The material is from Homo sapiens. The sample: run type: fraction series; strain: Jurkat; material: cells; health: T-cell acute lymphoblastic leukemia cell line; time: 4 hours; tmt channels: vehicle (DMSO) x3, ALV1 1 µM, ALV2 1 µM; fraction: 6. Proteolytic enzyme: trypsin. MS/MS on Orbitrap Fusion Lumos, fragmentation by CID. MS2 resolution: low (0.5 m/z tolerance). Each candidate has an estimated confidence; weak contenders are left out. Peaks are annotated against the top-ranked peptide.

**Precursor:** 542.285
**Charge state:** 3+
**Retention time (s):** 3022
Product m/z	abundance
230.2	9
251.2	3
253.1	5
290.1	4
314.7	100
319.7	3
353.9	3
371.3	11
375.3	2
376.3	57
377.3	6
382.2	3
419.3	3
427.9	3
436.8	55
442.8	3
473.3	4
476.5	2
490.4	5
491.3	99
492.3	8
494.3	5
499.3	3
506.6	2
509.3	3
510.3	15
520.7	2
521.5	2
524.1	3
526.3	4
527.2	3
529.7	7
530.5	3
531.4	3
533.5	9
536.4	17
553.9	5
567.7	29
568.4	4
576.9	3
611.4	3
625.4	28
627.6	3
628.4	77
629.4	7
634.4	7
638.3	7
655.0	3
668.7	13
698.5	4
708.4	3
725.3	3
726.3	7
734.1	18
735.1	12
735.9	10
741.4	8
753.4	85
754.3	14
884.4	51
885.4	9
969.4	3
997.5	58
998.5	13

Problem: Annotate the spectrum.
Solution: 376.3 is y1 +K[+229.1629], 491.3 is y2 +D, 628.4 is y3 +H, 314.7 is y3 2+, 741.4 is y4 +L, 371.3 is y4 2+, 436.8 is y5 2+ +M, 494.3 is y6 2+ +D, 638.3 is b4, 753.4 is b5 +D, 884.4 is b6 +M, 442.8 is b6 2+, 997.5 is b7 +L, 499.3 is b7 2+, 567.7 is b8 2+ +H, 625.4 is b9 2+ +D, 473.3 is y2-H2O, 536.4 is precursor-H2O 3+, 492.3 is y2 M+1, 629.4 is y3 M+1, 754.3 is b5 M+1, 885.4 is b6 M+1, 998.5 is b7 M+1

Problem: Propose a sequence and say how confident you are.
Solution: [+229.1629]-SSYADMLHDK[+229.1629] (near certain)

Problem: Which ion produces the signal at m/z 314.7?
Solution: The ion observed at m/z 314.7 is y3 2+. It represents the last 3 residues (HDK), charge 2+.

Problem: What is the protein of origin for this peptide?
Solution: Protein arginine N-methyltransferase 7 (PRMT7, Q9NVM4), residues 33 to 42.

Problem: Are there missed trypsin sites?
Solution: None were missed.